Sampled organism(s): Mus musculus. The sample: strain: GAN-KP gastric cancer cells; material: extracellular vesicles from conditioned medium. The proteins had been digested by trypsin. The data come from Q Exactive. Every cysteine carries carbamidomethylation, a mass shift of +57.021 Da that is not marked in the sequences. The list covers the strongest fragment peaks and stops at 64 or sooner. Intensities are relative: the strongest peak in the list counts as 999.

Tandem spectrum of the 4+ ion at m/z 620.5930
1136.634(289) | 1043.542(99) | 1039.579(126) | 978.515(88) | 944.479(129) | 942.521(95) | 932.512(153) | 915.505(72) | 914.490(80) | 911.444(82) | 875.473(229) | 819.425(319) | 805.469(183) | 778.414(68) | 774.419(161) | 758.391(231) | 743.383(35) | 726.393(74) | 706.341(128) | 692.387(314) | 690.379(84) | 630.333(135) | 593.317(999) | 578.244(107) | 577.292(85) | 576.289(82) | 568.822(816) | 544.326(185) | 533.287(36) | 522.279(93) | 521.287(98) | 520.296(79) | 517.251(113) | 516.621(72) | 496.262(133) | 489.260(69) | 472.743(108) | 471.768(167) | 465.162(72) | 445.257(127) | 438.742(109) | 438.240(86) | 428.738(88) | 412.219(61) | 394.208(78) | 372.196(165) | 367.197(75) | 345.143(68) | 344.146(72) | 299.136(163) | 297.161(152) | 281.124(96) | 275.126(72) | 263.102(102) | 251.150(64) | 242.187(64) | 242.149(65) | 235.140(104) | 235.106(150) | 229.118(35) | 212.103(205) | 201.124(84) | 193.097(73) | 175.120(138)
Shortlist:
  IKLDGYELPNSLPPHLVPPSHR, very high
Theoretical neutral mass: 2478.3383 Da; Error: +1.8 ppm; Explained intensity: 62%; Cleavages seen: 12 of 21; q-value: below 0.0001; Protein match: EH domain-containing protein 4 (Ehd4, Q9EQP2); Protein positions: 513-534; Species: Mus musculus; Measured neutral mass: 2478.343 Da
Assignments:
593.317 → y_5
568.822 → y_10^2+
819.425 → b_7
692.387 → y_6
1136.634 → y_10
212.103 → int PN
544.326 → int PPHLV
805.469 → y_7
471.768 → y_8^2+
299.136 → int PNS
774.419 → y_14^2+
932.512 → b_8
297.161 → y_5^2+
175.120 → y_1
496.262 → y_4
445.257 → int LPPH
1039.579 → y_9
281.124 → int PNS-H2O
942.521 → y_8
690.379 → b_6
201.124 → int SL
576.289 → y_5-NH3
914.490 → b_8-H2O
520.296 → y_9^2+
465.162 → int DGYE
516.621 → y_14^3+
242.187 → b_2
251.150 → int HL
412.219 → int LPNS
229.118 → int LD